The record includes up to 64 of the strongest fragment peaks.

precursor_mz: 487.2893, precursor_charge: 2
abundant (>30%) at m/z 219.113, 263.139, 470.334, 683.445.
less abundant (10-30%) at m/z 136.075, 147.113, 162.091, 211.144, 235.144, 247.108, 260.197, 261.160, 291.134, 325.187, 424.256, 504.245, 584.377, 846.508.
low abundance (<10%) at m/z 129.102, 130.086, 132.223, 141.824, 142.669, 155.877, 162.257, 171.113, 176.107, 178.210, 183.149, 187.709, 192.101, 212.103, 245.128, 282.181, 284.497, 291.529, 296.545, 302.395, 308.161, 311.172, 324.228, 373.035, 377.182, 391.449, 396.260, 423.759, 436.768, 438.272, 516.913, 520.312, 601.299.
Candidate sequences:
  (+26)-TYVNPLIK (confidence 0.85)
PTMs: an acetaldehyde adduct on the N-terminus; Precursor error: -0.4 ppm; Matched intensity: 71%; Bond coverage: 7 of 7; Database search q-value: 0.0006; Residues whose order the peaks leave open: none
Ion assignments:
* 147.113 = y1+
* 260.197 = y2+
* 470.334 = y4+
* 584.377 = y5+
* 683.445 = y6+
* 846.508 = y7+
* 423.759 = y7++
* 291.134 = b2+
* 504.245 = b4+
* 601.299 = b5+
* 129.102 = y1-H2O+
* 130.086 = y1-NH3+
* 263.139 = a2+
* 183.149 = internal-PL-CO
* 211.144 = internal-PL
* 212.103 = internal-NP
* 311.172 = internal-VNP
* 324.228 = internal-PLI
* 325.187 = internal-NPL
* 377.182 = internal-YVN
* 424.256 = internal-VNPL
* 438.272 = internal-NPLI
* 136.075 = Imm-Y

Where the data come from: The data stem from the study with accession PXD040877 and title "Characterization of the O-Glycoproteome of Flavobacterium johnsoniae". Source organism: Flavobacterium johnsoniae UW101. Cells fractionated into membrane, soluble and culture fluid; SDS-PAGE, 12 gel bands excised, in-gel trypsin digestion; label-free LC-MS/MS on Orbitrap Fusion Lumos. Sample details: strain: UW101; extract: SDS-PAGE gel bands, trypsin digest. Digestion was done with trypsin. Instrument of acquisition: Orbitrap Fusion Lumos.